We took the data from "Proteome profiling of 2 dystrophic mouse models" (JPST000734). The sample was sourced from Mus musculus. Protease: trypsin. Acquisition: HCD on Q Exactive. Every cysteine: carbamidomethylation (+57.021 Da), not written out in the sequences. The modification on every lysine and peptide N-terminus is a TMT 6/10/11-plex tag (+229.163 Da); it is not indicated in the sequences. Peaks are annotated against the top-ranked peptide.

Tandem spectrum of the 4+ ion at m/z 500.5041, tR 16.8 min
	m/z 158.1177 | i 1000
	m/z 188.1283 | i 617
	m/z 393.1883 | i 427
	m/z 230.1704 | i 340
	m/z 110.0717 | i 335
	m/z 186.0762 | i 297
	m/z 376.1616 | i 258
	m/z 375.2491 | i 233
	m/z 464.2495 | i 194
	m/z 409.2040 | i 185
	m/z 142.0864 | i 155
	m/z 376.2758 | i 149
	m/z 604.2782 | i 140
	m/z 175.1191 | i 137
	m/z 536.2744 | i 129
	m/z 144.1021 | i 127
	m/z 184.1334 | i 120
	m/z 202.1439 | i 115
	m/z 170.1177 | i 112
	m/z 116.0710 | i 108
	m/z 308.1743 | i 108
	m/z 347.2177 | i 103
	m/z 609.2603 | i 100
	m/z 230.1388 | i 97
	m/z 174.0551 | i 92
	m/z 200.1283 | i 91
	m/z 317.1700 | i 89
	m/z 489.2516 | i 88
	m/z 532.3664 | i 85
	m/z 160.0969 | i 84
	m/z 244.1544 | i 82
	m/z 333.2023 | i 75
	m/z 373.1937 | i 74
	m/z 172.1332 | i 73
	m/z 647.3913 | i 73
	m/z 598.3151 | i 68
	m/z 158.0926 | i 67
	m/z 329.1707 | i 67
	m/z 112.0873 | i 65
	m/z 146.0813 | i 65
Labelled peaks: {"175.1191": "y1", "393.1883": "y2", "609.2603": "y4", "308.1743": "b3²⁺", "409.2040": "b5²⁺", "464.2495": "b8³⁺", "536.2744": "b10³⁺", "158.0926": "y1-NH3", "376.1616": "y2-NH3", "598.3151": "b3-NH3", "112.0873": "immonium R-NH3", "230.1704": "tag ion"}
Top candidate: NRDSDKTDTDW[Dioxidation]R (confidence 0.40)
Measured neutral mass: 1997.987 Da